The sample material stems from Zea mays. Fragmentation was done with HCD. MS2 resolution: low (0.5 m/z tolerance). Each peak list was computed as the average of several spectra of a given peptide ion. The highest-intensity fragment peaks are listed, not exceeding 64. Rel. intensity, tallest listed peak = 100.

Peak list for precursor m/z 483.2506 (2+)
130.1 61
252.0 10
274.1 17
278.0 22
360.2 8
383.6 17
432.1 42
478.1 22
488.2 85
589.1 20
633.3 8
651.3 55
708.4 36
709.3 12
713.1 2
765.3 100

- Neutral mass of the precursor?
  Take the m/z, subtract 1.00728, multiply what remains by 2, and you get 964.487 Da.

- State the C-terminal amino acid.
  Lysine, symbol K.

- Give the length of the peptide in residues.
  The peptide has 9 residues.

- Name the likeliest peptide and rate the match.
  EAGGYEVIK - 0.99

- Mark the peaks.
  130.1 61 none
252.0 10 none
274.1 17 none
278.0 22 none
360.2 8 none
383.6 17 y(7)(2+)
432.1 42 none
478.1 22 b(5)
488.2 85 y(4)
589.1 20 b(6)-H2O
633.3 8 y(5)-H2O
651.3 55 y(5)
708.4 36 y(6)
709.3 12 y(6) iso1
713.1 2 none
765.3 100 y(7)